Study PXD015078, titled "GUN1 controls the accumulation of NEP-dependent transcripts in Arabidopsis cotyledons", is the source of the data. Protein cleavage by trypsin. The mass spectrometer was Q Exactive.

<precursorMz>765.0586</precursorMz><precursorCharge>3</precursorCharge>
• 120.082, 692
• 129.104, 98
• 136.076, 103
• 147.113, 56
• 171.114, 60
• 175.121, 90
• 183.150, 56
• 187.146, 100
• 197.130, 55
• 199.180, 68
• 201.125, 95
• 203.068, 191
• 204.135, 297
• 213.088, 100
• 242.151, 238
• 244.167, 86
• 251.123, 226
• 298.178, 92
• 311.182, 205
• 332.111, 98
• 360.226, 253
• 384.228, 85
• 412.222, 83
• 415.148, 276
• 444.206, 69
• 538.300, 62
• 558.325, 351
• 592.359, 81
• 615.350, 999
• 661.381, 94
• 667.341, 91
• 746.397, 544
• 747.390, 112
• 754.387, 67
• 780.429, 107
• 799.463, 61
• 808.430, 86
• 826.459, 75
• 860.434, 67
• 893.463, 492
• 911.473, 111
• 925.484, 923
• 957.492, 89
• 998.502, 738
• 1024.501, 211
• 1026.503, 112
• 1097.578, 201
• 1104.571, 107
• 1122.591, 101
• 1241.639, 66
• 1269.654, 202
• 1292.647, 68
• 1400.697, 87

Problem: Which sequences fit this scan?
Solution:
1. AGLSDPGRPIASFMFMGPTGVGK (secure)

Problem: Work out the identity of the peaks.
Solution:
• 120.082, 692 [immonium F]
• 129.104, 98 [y1-H2O]
• 136.076, 103 [none]
• 147.113, 56 [y1]
• 171.114, 60 [int(GL)]
• 175.121, 90 [none]
• 183.150, 56 [none]
• 187.146, 100 [none]
• 197.130, 55 [none]
• 199.180, 68 [none]
• 201.125, 95 [int(LS)]
• 203.068, 191 [int(SD)]
• 204.135, 297 [y2]
• 213.088, 100 [int(DP)]
• 242.151, 238 [b3]
• 244.167, 86 [none]
• 251.123, 226 [none]
• 298.178, 92 [none]
• 311.182, 205 [int(PGR)]
• 332.111, 98 [none]
• 360.226, 253 [y4]
• 384.228, 85 [none]
• 412.222, 83 [int(PTGVG)]
• 415.148, 276 [none]
• 444.206, 69 [b5]
• 538.300, 62 [none]
• 558.325, 351 [y6]
• 592.359, 81 [int(PGRPIA)]
• 615.350, 999 [y7]
• 661.381, 94 [none]
• 667.341, 91 [none]
• 746.397, 544 [y8]
• 747.390, 112 [none]
• 754.387, 67 [b8]
• 780.429, 107 [none]
• 799.463, 61 [none]
• 808.430, 86 [none]
• 826.459, 75 [none]
• 860.434, 67 [none]
• 893.463, 492 [y9]
• 911.473, 111 [none]
• 925.484, 923 [y18²⁺]
• 957.492, 89 [none]
• 998.502, 738 [none]
• 1024.501, 211 [y10]
• 1026.503, 112 [y20²⁺]
• 1097.578, 201 [none]
• 1104.571, 107 [b12-H2O]
• 1122.591, 101 [b12]
• 1241.639, 66 [none]
• 1269.654, 202 [b13]
• 1292.647, 68 [none]
• 1400.697, 87 [b14]

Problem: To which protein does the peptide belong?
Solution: Chaperone protein ClpB3, chloroplastic (CLPB3, Q9LF37), residues 669 to 691 (not unique: other genes encoding it, 1).

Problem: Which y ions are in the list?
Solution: y1, y2, y4, y6, y7, y8, y9, y10, y18 and y20.